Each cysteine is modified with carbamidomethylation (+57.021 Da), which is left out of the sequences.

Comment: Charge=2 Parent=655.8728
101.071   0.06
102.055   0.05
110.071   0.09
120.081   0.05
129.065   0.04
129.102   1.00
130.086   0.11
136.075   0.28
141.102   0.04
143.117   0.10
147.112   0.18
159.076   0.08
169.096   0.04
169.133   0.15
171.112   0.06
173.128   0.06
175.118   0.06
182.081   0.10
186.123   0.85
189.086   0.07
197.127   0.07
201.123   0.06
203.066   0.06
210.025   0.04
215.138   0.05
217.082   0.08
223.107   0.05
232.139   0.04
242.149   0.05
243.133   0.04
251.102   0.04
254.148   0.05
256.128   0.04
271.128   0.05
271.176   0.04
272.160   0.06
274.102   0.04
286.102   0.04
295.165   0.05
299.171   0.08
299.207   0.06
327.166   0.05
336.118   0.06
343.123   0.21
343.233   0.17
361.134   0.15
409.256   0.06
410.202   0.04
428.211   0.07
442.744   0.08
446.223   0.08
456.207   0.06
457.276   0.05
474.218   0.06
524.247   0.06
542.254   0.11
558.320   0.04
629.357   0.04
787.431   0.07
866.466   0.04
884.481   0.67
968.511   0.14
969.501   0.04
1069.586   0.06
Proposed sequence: AGIGKPSAATNPVK
Confidence: 99%
Modified residues: none | Elemental formula: C57H99N17O18 | Monoisotopic mass: 1309.7354 Da | Precursor error: -3.3 ppm | Cleavages seen: 10 of 13 | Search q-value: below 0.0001 | Protein match: Titin isoform X1 (ttn.2, A0AC58GHF7) | Location: 11909-11922 | Taxon: Danio rerio | Observed mass: 1309.731 Da
Peak labels: 147.11 -> y1, 343.23 -> y3, 457.28 -> y4, 558.32 -> y5, 629.36 -> y6, 787.43 -> y8, 884.48 -> y9, 442.74 -> y9 2+, 1069.59 -> y11, 129.07 -> b2, 242.15 -> b3, 299.17 -> b4, 968.51 -> b11, 129.10 -> y1-H2O, 130.09 -> y1-NH3, 866.47 -> y9-H2O, 409.26 -> b5-H2O, 101.07 -> a2, 271.18 -> a4, 256.13 -> int(PSA), 299.21 -> int(IGK), 327.17 -> int(PSAA), 428.21 -> int(PSAAT), 542.25 -> int(PSAATN)

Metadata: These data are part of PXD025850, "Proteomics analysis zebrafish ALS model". Taxonomy: Danio rerio. Sample conditions: material: whole larvae; time: 6 days post fertilization. Enzymatic digestion was performed using trypsin. For these measurements the instrument was Q Exactive.